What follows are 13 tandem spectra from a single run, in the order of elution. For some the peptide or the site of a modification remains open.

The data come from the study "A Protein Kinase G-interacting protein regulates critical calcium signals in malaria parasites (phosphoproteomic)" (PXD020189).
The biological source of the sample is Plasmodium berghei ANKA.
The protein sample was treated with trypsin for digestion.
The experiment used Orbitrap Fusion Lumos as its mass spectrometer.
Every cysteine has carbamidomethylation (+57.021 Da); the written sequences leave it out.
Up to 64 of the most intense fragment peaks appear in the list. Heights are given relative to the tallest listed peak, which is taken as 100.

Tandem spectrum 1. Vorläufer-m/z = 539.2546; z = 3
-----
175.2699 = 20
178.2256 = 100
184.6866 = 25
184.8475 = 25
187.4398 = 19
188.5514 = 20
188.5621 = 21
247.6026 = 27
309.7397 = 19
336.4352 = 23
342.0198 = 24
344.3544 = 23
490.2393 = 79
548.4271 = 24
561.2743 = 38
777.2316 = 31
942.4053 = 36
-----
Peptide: LM[Oxidation]DHIDSNLASNNR, 60%; alternatively anything else, 40%
Measured neutral mass: 1614.742 Da
Explained peaks:
490.2393 y_4
561.2743 y_5
942.4053 b_8

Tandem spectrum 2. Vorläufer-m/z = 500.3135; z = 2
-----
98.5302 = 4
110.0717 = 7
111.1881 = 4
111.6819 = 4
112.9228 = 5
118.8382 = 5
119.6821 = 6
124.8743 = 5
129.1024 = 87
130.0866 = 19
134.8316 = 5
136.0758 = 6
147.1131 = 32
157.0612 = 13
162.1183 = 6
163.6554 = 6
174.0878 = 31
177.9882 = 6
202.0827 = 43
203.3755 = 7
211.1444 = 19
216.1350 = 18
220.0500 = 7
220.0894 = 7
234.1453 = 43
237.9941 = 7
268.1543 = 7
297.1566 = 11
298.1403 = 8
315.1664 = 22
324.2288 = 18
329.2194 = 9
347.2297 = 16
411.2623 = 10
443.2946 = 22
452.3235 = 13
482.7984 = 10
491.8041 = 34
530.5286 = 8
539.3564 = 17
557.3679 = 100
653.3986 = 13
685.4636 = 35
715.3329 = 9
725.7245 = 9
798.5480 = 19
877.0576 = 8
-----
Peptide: NSLKPILSK, 99%
Matched intensity: 80%
Measured neutral mass: 998.612 Da
Explained peaks:
147.1131 y_1
234.1453 y_2
347.2297 y_3
557.3679 y_5
685.4636 y_6
798.5480 y_7
443.2946 y_8(2+)
202.0827 b_2
315.1664 b_3
653.3986 b_6
129.1024 y_1-H2O
130.0866 y_1-NH3
216.1350 y_2-H2O
329.2194 y_3-H2O
539.3564 y_5-H2O
297.1566 b_3-H2O
298.1403 b_3-NH3
174.0878 a_2
491.8041 precursor-NH3(2+)
211.1444 int. PI
324.2288 int. PIL
411.2623 int. PILS
452.3235 int. LKPI

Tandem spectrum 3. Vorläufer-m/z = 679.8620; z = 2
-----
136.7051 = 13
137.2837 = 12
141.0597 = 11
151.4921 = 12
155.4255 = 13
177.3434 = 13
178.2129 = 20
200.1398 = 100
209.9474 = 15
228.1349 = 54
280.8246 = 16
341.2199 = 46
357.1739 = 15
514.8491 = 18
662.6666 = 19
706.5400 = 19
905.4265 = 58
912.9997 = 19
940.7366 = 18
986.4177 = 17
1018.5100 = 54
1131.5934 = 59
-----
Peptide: NILIEEENEKK, 90%
Matched intensity: 60%
Measured neutral mass: 1357.709 Da
Explained peaks:
905.4265 y_7
1018.5100 y_8
1131.5934 y_9
228.1349 b_2
341.2199 b_3
200.1398 a_2

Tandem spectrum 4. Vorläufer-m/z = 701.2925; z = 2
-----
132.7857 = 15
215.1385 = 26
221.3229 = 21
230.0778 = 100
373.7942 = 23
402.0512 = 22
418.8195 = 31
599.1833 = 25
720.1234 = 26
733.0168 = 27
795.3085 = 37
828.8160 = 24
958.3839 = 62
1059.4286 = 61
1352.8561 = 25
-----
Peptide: DNITYCMNNEK, 90%
Matched intensity: 54%
Measured neutral mass: 1400.570 Da
Explained peaks:
795.3085 y_6
958.3839 y_7
1059.4286 y_8
230.0778 b_2
215.1385 int. IT

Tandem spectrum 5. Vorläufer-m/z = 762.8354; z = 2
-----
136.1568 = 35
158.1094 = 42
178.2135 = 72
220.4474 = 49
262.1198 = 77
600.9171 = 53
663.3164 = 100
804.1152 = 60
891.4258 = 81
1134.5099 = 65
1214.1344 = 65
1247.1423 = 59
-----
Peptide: FNEQDDIENCIK, 90%
Matched intensity: 43%
Measured neutral mass: 1523.656 Da
Explained peaks:
663.3164 y_5
891.4258 y_7
1134.5099 y_9
262.1198 b_2

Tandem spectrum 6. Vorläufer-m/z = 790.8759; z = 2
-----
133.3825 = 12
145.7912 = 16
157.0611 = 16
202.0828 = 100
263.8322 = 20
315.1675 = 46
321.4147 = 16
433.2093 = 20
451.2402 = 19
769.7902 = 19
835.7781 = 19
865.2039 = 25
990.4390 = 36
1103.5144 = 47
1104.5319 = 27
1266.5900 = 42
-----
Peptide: SNLYIDENEENIK, 90%
Matched intensity: 47%
Measured neutral mass: 1579.737 Da
Explained peaks:
990.4390 y_8
1266.5900 y_10
202.0828 b_2
315.1675 b_3

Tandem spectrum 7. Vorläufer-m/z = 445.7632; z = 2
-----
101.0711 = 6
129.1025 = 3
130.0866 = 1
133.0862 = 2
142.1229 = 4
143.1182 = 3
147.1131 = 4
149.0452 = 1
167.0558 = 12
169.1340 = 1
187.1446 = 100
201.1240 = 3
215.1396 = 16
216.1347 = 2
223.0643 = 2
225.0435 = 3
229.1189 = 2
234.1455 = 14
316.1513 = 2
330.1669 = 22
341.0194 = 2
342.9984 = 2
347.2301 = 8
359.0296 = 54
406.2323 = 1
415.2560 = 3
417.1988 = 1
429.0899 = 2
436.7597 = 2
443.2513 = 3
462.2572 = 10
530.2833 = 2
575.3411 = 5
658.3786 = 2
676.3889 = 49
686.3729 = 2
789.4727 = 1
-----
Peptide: TITLDISK, 99%
Matched intensity: 71%
Measured neutral mass: 889.512 Da
Explained peaks:
147.1131 y_1
234.1455 y_2
347.2301 y_3
462.2572 y_4
575.3411 y_5
676.3889 y_6
789.4727 y_7
215.1396 b_2
129.1025 y_1-H2O
130.0866 y_1-NH3
216.1347 y_2-H2O
658.3786 y_6-H2O
187.1446 a_2
436.7597 precursor-H2O(2+)
201.1240 int. IS
229.1189 int. LD
316.1513 int. DIS
330.1669 int. TLD
443.2513 int. ITLD

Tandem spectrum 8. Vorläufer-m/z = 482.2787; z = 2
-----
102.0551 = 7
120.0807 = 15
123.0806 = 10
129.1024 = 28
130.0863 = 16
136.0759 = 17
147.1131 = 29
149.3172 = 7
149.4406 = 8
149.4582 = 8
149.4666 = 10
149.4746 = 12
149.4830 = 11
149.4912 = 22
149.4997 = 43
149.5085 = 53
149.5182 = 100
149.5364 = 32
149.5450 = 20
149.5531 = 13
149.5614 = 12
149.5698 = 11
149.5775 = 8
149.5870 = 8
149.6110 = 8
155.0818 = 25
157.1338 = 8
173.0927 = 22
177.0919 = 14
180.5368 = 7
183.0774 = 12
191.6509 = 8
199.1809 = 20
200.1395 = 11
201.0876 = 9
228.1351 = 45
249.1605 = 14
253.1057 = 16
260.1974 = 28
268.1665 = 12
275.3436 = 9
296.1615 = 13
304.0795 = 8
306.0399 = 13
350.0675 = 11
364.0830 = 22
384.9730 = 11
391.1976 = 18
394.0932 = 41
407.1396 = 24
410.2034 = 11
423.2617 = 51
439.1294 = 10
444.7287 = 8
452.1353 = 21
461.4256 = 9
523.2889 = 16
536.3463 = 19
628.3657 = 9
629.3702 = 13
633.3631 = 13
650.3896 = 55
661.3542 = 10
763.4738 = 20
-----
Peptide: EAINIYLK, 99%
Matched intensity: 32%
Measured neutral mass: 962.543 Da
Explained peaks:
147.1131 y_1
260.1974 y_2
423.2617 y_3
536.3463 y_4
650.3896 y_5
763.4738 y_6
201.0876 b_2
129.1024 y_1-H2O
130.0863 y_1-NH3
633.3631 y_5-NH3
183.0774 b_2-H2O
296.1615 b_3-H2O
410.2034 b_4-H2O
523.2889 b_5-H2O
102.0551 a_1
173.0927 a_2
391.1976 int. NIY
136.0759 immonium Y

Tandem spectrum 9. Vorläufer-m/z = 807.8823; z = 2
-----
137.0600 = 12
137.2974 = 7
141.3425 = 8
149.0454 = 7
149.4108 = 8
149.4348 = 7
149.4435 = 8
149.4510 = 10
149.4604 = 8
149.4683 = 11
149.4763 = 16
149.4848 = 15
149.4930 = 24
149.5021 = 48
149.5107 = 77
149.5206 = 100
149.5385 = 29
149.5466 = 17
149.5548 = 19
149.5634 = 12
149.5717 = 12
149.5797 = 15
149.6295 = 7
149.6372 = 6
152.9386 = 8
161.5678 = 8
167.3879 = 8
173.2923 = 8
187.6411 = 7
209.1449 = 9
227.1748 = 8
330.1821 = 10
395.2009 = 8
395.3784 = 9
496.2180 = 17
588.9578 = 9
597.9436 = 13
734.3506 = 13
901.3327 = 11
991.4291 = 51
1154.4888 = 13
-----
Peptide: ILSFYPCTNNNSGK, 90%
Matched intensity: 15%
Measured neutral mass: 1613.750 Da
Explained peaks:
734.3506 y_7
991.4291 y_9
496.2180 y_9(2+)
1154.4888 y_10
227.1748 b_2

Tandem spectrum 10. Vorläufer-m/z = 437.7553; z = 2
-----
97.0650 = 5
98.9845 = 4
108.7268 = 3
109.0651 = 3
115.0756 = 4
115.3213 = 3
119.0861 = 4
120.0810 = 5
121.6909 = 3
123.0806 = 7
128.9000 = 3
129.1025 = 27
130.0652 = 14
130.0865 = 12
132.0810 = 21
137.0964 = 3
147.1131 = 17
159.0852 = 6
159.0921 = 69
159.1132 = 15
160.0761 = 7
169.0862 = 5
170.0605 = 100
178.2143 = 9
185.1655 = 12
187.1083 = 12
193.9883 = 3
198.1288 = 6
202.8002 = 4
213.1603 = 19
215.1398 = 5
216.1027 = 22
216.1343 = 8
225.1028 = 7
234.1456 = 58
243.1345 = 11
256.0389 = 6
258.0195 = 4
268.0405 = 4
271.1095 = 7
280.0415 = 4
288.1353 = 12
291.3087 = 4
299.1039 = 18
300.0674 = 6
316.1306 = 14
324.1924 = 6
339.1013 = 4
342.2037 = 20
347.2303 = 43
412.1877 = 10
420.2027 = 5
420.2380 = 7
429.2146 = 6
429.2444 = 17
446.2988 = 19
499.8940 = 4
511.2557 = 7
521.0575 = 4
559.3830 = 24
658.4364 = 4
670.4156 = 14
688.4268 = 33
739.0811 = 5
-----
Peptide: WEIVISK, 99%
Matched intensity: 54%
Measured neutral mass: 873.496 Da
Explained peaks:
147.1131 y_1
234.1456 y_2
347.2303 y_3
446.2988 y_4
559.3830 y_5
688.4268 y_6
316.1306 b_2
429.2146 b_3
129.1025 y_1-H2O
130.0865 y_1-NH3
216.1343 y_2-H2O
215.1398 y_4-NH3(2+)
670.4156 y_6-H2O
288.1353 a_2
429.2444 precursor-NH3(2+)
185.1655 int. IV-CO
213.1603 int. IV
243.1345 int. EI
324.1924 int. EIV-H2O
342.2037 int. EIV
159.0921 immonium W

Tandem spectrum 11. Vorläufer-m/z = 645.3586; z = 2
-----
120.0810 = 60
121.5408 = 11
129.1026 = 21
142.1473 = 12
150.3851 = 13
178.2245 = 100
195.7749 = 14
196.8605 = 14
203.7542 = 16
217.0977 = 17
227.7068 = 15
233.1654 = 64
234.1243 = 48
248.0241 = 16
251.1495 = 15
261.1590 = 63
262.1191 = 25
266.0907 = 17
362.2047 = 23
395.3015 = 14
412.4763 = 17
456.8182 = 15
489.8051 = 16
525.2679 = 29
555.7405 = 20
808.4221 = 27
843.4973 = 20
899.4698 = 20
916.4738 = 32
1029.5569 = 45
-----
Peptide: IFLAENEVLNK, 90%
Matched intensity: 35%
Measured neutral mass: 1288.703 Da
Explained peaks:
261.1590 b_2
916.4738 b_8
1029.5569 b_9
129.1026 y_1-H2O
233.1654 a_2
120.0810 immonium F

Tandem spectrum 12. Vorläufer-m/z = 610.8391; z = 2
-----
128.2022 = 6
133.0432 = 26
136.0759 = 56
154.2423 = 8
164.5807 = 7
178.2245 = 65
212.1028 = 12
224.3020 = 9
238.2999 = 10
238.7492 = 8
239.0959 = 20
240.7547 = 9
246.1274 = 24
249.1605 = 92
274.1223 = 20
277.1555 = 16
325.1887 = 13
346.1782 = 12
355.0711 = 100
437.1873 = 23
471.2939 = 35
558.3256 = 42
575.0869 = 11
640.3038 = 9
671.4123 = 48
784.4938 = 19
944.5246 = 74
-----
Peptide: YICIISPNIK, 99%
Matched intensity: 65%
Measured neutral mass: 1219.664 Da
Explained peaks:
471.2939 y_4
558.3256 y_5
671.4123 y_6
784.4938 y_7
944.5246 y_8
277.1555 b_2
437.1873 b_3
249.1605 a_2
212.1028 int. PN
246.1274 int. IC-CO
274.1223 int. IC
325.1887 int. PNI
133.0432 immonium C(cam)
136.0759 immonium Y

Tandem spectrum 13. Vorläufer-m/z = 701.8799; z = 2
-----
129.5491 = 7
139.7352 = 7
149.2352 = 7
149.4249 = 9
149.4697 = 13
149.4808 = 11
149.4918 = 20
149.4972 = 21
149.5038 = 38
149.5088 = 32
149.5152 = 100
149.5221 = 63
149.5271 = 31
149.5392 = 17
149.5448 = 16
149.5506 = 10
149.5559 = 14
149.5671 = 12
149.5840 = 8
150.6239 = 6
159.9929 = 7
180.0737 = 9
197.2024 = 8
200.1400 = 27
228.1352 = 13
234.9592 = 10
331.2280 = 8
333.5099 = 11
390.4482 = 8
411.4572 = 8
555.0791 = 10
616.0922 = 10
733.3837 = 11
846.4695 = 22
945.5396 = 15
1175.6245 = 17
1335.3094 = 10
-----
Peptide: NIETVLNNISSAK, 90%
Matched intensity: 16%
Measured neutral mass: 1401.745 Da
Explained peaks:
733.3837 y_7
846.4695 y_8
945.5396 y_9
1175.6245 y_11
228.1352 b_2
200.1400 a_2